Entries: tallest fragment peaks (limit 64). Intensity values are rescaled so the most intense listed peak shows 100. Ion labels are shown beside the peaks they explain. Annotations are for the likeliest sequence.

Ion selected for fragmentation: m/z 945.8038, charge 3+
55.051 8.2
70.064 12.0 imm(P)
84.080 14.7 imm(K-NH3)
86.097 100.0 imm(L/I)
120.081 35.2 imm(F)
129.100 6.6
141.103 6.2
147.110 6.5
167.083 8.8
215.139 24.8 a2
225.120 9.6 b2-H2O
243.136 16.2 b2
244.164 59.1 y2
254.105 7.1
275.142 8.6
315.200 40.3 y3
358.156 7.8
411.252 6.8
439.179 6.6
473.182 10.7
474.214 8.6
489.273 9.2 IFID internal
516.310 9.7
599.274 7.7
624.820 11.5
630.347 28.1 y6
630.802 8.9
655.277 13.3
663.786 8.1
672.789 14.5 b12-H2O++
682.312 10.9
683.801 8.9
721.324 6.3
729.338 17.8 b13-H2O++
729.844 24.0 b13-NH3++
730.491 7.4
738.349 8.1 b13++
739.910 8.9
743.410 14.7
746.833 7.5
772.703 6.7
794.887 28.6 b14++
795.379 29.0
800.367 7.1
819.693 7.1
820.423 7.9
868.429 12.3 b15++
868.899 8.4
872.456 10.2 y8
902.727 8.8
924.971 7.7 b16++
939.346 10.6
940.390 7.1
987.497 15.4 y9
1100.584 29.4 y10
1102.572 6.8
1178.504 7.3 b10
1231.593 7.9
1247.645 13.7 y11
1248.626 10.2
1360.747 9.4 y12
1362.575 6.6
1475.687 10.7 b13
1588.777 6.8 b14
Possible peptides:
#1 EIFEDAKEESPSIIFIDELDSIAPK (90%)
Calculated mass: 2834.4113 Da
Error: -7.7 ppm
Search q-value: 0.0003
Protein match: AAA family ATPase (aaa, I3R764)
Observed mass: 2834.390 Da
Order not shown by the fragments: E1-I2, F3-S10, P11-I13, E18-L19, D20-I22, P24-K25

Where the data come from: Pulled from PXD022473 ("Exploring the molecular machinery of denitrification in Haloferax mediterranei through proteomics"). Organism(s): Haloferax mediterranei ATCC 33500. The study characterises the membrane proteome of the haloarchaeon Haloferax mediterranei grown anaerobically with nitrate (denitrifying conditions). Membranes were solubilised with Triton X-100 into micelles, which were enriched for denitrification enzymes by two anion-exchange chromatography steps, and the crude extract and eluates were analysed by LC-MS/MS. Recorded for this sample: strain: R-4 (ATCC 33500); material: membrane fraction (detergent micelles); genotype: wild type; treatment: anaerobic with 50 mM nitrate (denitrifying); time: 6 days anaerobic incubation; medium: 20% salt water with 0.5% yeast extract; extract: Triton X-100 solubilised membrane proteins; method: reversed-phase peptide LC, positive ESI QTOF, Auto MS/MS. The digesting enzyme was trypsin. Tandem mass spectra were obtained by CID.